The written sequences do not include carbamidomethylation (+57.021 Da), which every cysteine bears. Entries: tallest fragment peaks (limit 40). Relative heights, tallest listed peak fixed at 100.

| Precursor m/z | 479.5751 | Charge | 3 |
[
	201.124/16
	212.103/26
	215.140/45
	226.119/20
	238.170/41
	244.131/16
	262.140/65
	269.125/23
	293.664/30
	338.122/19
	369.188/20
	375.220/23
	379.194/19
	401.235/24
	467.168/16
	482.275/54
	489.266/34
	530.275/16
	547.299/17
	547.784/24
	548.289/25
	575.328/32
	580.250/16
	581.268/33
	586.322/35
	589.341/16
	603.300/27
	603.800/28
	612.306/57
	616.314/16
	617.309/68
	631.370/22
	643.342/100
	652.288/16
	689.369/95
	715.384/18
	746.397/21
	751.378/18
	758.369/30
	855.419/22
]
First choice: SIR(+6)PDNMSEYSK(+4)
Probability correct: 0.99
PTMs: a heavy SILAC label on R3 and a SILAC label on K12
Molecular formula: C53[13C]6H91[2H]4N17O22S
Calculated monoisotopic mass: 1435.7011 Da
Mass error: +1.7 ppm
Matched intensity: 23%
Cleavages seen: 7 of 11
Observed mass: 1435.703 Da
Annotation:
  201.124 b2
  238.170 y2
  401.235 y3
  530.275 y4
  575.328 b5
  617.309 y5
  689.369 b6

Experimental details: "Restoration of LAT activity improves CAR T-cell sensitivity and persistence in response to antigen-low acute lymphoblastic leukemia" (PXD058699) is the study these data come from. Source organism: Homo sapiens. Conditions of this sample: strain: Jurkat (CD22BBz CAR clone) co-incubated with NALM6; material: cells; time: 15 min co-incubation; extract: phosphopeptides (TiO2 and Fe-NTA enrichment); fraction: high pH fraction 6. Protease: trypsin. Instrument = Q Exactive HF-X; fragmentation = HCD.